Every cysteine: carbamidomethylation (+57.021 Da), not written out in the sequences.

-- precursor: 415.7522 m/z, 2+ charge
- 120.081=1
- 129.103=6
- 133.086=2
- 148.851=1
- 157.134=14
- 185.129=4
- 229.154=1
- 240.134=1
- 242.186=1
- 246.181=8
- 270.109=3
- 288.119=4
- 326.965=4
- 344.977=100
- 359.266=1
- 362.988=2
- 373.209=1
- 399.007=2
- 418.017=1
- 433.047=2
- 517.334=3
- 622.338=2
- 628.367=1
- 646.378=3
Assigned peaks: 157.134 a2; 185.129 b2; 229.154 y2-NH3; 246.181 y2; 270.109 ESA-H2O internal; 288.119 ESA internal; 359.266 y3; 517.334 y5; 628.367 y6-H2O; 646.378 y6
Sequence: ALESAIKV
Match confidence: fairly high
Alternative assignments: -
PTMs: none | Calculated mass: 829.4909 Da | Mass error: -1.3 ppm | Bond coverage: 4 of 7 | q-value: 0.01 | Source protein: 60S ribosomal protein L8 (BJF96_g85, A0A2J8CGX8) | Protein positions: 254-261 | Neutral mass: 829.490 Da

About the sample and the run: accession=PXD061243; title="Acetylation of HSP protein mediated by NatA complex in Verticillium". Sample from Verticillium dahliae. Experimental condition: strain: Vd592; material: mycelium. Enzymatic digestion was performed using trypsin. Run on Q Exactive, fragmented with HCD.